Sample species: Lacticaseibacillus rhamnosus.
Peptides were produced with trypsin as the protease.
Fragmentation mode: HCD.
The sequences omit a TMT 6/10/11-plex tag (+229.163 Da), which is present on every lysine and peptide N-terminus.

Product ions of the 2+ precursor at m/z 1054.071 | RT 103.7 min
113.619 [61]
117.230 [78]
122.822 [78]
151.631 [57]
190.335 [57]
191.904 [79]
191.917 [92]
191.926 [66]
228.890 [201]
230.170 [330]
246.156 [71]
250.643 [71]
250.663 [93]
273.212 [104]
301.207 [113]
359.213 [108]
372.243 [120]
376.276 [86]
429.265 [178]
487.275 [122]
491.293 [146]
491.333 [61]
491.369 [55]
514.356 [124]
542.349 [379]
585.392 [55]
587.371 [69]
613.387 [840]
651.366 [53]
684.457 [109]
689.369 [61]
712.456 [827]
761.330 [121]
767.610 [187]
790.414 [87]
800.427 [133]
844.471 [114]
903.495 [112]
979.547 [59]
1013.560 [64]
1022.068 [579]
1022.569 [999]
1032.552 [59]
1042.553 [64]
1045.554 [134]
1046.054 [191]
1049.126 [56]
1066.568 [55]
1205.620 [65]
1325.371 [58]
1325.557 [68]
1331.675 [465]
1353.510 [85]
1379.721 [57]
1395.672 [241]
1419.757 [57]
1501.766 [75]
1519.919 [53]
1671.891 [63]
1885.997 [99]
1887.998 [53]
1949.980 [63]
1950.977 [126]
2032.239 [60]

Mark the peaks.
376.276 y1 +K | 651.366 y3 +QM[Oxidation] | 1395.672 y9 | 301.207 b1 +A | 372.243 b2 +A | 429.265 b3 +G | 542.349 b4 +I | 613.387 b5 +A | 712.456 b6 +V | 587.371 y3-CH4SO | 844.471 y5-CH4SO | 1331.675 y9-CH4SO | 1671.891 y13-CH4SO | 273.212 a1 | 514.356 a4 | 585.392 a5 | 684.457 a6 | 1022.068 p-CH4SO^2+ | 1045.554 p-NH3^2+ | 230.170 cleaved tag | 1022.569 p-CH4SO^2+ isotope | 1046.054 p-NH3^2+ isotope

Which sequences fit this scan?
AAGIAVPQFDQEQM[Oxidation]K (99%)

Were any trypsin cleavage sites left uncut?
Zero.

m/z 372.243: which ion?
m/z 372.243, ion b2, the first 2 residues (AA), charge 1+.

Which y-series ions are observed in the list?
y1, y3 and y9.